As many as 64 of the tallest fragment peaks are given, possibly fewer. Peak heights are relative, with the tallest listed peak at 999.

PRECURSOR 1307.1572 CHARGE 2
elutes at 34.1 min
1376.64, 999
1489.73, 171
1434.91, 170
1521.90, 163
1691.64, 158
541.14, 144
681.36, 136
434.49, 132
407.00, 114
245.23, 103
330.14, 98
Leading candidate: LGIYYALC[Carbamidomethyl]GLLPEFNNEIAWEK
Confidence: 0.60
Runners-up: anything else (0.40)
Interpreted peaks: 681.36 b6; 1376.64 y11; 1489.73 y12

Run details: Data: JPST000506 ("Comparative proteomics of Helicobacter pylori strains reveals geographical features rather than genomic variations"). Recorded for this sample: organism: Helicobacter pylori. Proteins were cut into peptides with trypsin.